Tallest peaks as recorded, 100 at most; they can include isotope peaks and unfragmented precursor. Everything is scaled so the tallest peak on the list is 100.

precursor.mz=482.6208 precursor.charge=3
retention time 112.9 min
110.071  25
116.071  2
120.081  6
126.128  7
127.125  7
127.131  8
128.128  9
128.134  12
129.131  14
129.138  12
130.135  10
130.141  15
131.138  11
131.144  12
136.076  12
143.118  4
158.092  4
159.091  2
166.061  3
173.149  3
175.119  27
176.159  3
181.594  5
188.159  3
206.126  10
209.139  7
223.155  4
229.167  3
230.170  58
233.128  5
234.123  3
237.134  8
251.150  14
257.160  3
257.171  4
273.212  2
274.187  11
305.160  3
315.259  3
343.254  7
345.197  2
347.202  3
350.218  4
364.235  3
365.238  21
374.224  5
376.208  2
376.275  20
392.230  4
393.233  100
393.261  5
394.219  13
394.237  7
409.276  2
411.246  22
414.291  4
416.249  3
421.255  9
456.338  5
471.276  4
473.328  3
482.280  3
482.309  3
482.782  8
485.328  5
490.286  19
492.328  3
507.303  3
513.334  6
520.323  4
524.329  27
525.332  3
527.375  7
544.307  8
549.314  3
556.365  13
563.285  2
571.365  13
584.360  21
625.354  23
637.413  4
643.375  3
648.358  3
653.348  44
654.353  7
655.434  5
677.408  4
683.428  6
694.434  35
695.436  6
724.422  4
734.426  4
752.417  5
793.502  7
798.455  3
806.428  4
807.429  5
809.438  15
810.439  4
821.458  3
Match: [TMT6plex]-YPYVGILHVR (0.99)
Modified residues: a TMT 6/10/11-plex tag on the N-terminus
Monoisotopic mass: 1444.8394 Da
Mass error: +0.8 ppm
Explained intensity: 73%
Neutral mass: 1444.841 Da
Order not fixed by the main ion series: none
Matched peaks: 175.119 y1; 274.187 y2; 411.246 y3; 206.126 y3^2+; 524.329 y4; 637.413 y5; 694.434 y6; 793.502 y7; 393.233 b1; 490.286 b2; 653.348 b3; 752.417 b4; 809.438 b5; 158.092 y1-NH3; 257.160 y2-NH3; 394.219 y3-NH3; 507.303 y4-NH3; 677.408 y6-NH3; 365.238 a1; 625.354 a3; 724.422 a4; 209.139 internal HV-CO; 223.155 internal LH-CO; 237.134 internal HV; 251.150 internal LH; 350.218 internal LHV; 364.235 internal ILH; 421.255 internal GILH; 110.071 immonium H; 136.076 immonium Y; 230.170 intact tag; 126.128 reporter; 127.125 reporter; 127.131 reporter; 128.128 reporter; 128.134 reporter; 129.131 reporter; 129.138 reporter; 130.135 reporter; 130.141 reporter; 131.138 reporter; 131.144 reporter; 394.237 b1 iso1; 525.332 y4 iso1; 654.353 b3 iso1; 695.436 y6 iso1; 810.439 b5 iso1

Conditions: The biological material was derived from Sus scrofa domesticus. Sample details: material: lung tissue; tmt mix: control and hydrogen sulfide inhalation lung samples; fraction: fraction 4. Cleaved with trypsin. The fragmentation method was HCD, and the measurements were made on Orbitrap Fusion Lumos.